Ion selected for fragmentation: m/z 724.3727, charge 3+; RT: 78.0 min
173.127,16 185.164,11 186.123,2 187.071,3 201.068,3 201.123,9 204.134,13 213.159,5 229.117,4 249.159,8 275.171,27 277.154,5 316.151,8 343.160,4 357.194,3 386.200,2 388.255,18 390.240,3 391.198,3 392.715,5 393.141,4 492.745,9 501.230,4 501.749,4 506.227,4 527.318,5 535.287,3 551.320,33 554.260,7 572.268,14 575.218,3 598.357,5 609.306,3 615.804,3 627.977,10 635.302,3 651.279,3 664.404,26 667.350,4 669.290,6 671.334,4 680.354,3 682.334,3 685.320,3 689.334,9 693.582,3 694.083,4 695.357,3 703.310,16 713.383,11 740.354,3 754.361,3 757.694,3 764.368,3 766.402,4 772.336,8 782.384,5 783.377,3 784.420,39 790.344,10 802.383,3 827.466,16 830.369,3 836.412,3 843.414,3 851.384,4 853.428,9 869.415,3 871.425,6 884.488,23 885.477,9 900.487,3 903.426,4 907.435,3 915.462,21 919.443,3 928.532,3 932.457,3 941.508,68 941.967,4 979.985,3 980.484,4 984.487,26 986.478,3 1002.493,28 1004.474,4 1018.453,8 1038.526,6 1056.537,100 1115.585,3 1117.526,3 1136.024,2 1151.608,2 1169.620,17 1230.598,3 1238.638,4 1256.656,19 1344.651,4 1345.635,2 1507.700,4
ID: IVKGEADAMSLDGGYIYIAGK (99%)
Elemental formula: C97H155N23O31S
Share of listed intensity explained: 73%
Order not fixed by the main ion series: I1-V2, K3-E5, G20-K21
Peak annotations: 1056.537 is y10, 941.508 is y9, 784.420 is b8, 551.320 is y5, 1002.493 is b10, 275.171 is y3, 984.487 is b19++, 664.404 is y6, 884.488 is y8, 915.462 is b9, 1256.656 is y12, 388.255 is y4, 1169.620 is y11, 827.466 is y7, 173.127 is int. SL-CO, 204.134 is y2, 713.383 is b7, 185.164 is a2, 492.745 is b10-H2O++, 201.123 is int. SL, 316.151 is int. SLD, 249.159 is int. YI-CO, 1038.526 is y10-H2O, 213.159 is b2, 527.318 is b5, 598.357 is b6, 392.715 is b8++, 277.154 is int. YI, 343.160 is int. LDGG, 1344.651 is b14, 501.749 is b10++, 766.402 is b8-H2O, 229.117 is int. LD, 1238.638 is y12-H2O, 980.484 is y19++ M+1, 1507.700 is b15, 393.141 is int. DGGY, 357.194 is b7++, 802.383 is b16-NH3++, 754.361 is b15++, 615.804 is b12++, 979.985 is y19++, 1115.585 is b11, 390.240 is int. IYI, 1230.598 is b12, 187.071 is int. GE, 391.198 is int. GGYI, 186.123 is y2-H2O, 1151.608 is y11-H2O

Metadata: The sample material stems from Sus scrofa. Recorded for this sample: material: vocal fold; treatment: native (not decellularized). Enzymatic digestion was performed using trypsin. The peptides were measured on Orbitrap Fusion.